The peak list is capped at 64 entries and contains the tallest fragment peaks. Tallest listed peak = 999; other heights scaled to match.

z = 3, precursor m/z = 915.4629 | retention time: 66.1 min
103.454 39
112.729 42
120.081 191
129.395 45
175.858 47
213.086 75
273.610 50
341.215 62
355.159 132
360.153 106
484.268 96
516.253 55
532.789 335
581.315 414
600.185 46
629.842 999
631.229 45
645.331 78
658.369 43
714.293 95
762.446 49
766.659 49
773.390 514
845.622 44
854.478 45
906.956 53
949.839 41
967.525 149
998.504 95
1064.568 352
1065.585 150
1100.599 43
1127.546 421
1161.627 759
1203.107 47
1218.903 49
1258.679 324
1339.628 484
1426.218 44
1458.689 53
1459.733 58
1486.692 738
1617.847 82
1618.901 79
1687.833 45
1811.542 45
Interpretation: (+42.01)-VREAFQPQEPDFPPPPPDLEQLR (very likely)
Mods: acetylation on the N-terminus
Elemental formula: C125H186N32O38
Matched intensity: 81%
Cleavages seen: 9 of 22
From protein: Vinculin (VCL, P18206)
Location: 831-853
Observed mass: 2743.367 Da
Stretches of unproven order: V1-F5, P7-Q8, P10-D11, P16-R23
Matched peaks: [(120.081, "imm. F"), (213.086, "internal-PD"), (355.159, "internal-PQE"), (360.153, "internal-PDF"), (484.268, "y8++"), (532.789, "y9++"), (581.315, "y10++"), (629.842, "y11++"), (645.331, "b5+"), (773.390, "b6+"), (967.525, "y8+"), (998.504, "b8+"), (1064.568, "y9+"), (1127.546, "b9+"), (1161.627, "y10+"), (1258.679, "y11+"), (1339.628, "b11+"), (1458.689, "a12+"), (1486.692, "b12+")]

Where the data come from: The sample was prepared from Homo sapiens. Cleaved with trypsin. Precursors were fragmented using HCD.